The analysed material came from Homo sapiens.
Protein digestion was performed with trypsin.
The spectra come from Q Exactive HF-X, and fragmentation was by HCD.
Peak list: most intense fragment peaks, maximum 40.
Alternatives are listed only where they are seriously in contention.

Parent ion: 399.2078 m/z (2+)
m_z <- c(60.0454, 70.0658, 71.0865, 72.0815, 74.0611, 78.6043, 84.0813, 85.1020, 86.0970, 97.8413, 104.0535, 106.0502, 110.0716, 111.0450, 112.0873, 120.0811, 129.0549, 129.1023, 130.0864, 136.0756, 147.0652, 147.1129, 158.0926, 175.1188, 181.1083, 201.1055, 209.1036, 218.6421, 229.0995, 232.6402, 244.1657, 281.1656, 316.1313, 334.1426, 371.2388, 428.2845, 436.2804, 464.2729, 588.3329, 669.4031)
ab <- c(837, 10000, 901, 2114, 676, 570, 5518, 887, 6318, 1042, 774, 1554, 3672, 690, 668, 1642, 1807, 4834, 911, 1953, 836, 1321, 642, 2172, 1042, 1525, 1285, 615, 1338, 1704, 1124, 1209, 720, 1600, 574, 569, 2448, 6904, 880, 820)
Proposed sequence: RHGIPMS, probability 60%
Observed mass: 796.401 Da
Peak labels:
Imm-S 60.0454
Imm-P 70.0658
Imm-L/I 86.0970
Imm-M 104.0535
y1 106.0502
Imm-H 110.0716
Imm-R-NH3 112.0873
int PM-CO 201.1055
int PM 229.0995
b4²⁺ 232.6402
b5²⁺ 281.1656
y3-H2O 316.1313
y3 334.1426
a4 436.2804
b4 464.2729